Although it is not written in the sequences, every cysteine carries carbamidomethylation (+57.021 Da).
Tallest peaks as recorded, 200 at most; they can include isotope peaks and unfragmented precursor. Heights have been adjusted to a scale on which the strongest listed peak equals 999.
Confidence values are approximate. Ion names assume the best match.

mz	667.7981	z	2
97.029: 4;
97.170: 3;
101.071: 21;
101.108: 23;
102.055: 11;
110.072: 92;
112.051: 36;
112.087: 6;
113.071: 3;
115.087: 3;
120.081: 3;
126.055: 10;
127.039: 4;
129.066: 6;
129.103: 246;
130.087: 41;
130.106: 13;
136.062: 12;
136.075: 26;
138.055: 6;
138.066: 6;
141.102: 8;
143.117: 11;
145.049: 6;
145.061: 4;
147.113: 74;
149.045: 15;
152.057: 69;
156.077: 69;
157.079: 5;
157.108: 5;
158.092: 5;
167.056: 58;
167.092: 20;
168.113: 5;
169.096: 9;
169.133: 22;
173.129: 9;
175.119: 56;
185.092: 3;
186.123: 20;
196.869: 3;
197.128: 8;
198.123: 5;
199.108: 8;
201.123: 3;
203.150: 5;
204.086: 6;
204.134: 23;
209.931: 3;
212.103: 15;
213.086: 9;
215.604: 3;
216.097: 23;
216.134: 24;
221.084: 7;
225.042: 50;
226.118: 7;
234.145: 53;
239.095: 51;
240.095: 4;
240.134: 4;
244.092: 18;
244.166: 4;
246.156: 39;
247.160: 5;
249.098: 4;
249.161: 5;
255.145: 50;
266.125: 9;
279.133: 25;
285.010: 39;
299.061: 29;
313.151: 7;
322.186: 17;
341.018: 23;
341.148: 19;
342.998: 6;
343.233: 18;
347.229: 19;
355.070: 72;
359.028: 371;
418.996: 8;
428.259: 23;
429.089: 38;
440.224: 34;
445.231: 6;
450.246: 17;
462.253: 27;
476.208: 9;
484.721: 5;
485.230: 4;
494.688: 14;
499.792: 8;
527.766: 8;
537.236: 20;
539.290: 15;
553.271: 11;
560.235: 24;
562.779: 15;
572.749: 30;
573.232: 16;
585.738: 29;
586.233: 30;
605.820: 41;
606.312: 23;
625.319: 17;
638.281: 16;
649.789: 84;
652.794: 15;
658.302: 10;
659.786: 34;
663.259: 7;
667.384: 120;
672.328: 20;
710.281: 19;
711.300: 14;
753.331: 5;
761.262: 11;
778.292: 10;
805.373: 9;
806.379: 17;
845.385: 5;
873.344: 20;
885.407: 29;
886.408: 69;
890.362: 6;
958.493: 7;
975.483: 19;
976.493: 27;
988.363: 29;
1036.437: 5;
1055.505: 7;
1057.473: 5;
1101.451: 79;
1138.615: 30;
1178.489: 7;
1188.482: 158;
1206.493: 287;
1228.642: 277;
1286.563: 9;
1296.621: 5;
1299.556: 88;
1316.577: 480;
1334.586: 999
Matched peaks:
147.11 → y1 +K
234.15 → y2 +S
347.23 → y3 +L
462.25 → y4 +D
625.32 → y5 +Y
778.29 → y6 +D(ca)
1206.49 → y10
186.12 → b2 +KG
428.26 → b4 +NK
710.28 → b6 +ED(ca)
873.34 → b7 +Y
988.36 → b8 +D
494.69 → b8²⁺
1101.45 → b9 +L
1188.48 → b10 +S
129.10 → y1-H2O
130.09 → y1-NH3
216.13 → y2-H2O
445.23 → y4-NH3
761.26 → y6-NH3
168.11 → b2-H2O
169.10 → b2-NH3
539.29 → b5-H2O
585.74 → b10-H2O²⁺
586.23 → b10-NH3²⁺
101.11 → a1
1334.59 → p
102.06 → E immonium
136.08 → Y immonium
130.11 → y1-H2O+i
Rank 1: KGNKEDYDLSK with a calcium ion in place of two protons (+37.947 Da) (unlocalised), fairly confident, 90%

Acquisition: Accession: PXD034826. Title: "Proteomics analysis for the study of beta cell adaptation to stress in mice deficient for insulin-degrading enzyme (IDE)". organism=Mus musculus. Sample details: strain: NOD; material: pancreatic islets. Protein cleavage by trypsin. For these measurements the instrument was timsTOF. Fragment m/z values are singly charged equivalents where a charge could be assigned, and as recorded otherwise.